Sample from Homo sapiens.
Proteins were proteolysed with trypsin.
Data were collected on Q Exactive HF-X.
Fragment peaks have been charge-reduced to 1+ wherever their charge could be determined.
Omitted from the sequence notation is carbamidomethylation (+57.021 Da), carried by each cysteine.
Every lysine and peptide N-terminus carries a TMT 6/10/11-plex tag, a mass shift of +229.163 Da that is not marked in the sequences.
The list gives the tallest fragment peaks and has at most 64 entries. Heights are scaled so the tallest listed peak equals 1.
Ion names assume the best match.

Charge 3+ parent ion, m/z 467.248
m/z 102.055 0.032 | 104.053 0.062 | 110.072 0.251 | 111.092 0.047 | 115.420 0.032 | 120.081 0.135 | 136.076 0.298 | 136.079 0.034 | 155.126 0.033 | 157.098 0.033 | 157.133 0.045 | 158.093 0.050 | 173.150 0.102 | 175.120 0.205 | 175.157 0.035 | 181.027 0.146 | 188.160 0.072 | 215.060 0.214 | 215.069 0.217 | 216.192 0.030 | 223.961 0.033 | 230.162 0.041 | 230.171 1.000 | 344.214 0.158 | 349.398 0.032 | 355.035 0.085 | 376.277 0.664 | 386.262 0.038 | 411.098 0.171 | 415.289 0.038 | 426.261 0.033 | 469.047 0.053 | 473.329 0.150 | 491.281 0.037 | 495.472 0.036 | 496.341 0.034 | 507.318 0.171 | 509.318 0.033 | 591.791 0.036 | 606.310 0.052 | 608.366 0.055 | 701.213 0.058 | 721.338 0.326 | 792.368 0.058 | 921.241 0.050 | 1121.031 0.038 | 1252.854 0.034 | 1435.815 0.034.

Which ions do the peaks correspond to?
376.277	y1
507.318	y2
608.366	y3
344.214	b1
491.281	b2
606.310	b3
721.338	b4
792.368	b5
104.053	Imm-M
120.081	Imm-F
230.171	tag ion

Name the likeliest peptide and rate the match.
NFDDATMK - 0.99

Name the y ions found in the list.
y1, y2 and y3.

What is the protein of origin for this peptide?
Calponin-2 (CNN2, Q99439), residues 153 to 160.

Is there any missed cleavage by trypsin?
None were missed.